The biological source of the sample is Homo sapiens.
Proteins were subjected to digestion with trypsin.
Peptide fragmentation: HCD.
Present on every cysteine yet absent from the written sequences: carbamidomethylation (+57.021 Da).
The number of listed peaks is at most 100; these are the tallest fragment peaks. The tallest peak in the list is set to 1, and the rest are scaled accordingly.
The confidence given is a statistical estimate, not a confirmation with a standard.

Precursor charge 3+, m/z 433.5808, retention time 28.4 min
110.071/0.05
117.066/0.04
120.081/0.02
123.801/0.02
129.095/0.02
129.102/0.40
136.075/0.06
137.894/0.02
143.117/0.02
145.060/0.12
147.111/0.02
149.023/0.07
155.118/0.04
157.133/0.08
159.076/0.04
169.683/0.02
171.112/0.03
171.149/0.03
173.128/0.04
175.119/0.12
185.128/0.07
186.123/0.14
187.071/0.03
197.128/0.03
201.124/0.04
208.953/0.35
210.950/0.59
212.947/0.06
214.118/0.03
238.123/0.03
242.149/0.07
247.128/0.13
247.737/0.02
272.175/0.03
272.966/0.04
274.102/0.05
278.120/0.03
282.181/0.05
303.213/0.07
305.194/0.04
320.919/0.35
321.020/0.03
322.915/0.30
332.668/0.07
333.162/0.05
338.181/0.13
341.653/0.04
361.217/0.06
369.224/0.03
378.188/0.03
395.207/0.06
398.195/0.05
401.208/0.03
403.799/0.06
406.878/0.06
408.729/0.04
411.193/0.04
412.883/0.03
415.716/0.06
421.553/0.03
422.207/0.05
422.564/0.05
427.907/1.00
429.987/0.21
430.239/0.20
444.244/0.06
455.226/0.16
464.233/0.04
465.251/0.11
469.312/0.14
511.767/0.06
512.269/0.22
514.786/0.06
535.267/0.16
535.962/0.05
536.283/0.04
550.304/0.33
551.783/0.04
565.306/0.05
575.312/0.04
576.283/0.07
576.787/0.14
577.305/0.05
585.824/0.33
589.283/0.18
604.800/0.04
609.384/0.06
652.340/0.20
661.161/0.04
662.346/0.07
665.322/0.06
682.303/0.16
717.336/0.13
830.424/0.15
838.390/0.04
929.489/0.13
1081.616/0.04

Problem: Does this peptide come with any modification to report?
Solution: No, none.

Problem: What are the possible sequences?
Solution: KAAVVLQNHYR
Estimated probability: 99%

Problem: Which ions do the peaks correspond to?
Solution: 110.071: imm(H), 136.075: imm(Y), 175.119: y1, 238.123: y3++, 242.149: AAV internal, 338.181: y2, 415.716: y6++, 427.907: prec-NH3+++, 465.251: y7++, 469.312: b5, 514.786: y8++, 550.304: y9++, 577.305: y10-NH3++, 585.824: y10++, 589.283: y4, 717.336: y5, 830.424: y6, 929.489: y7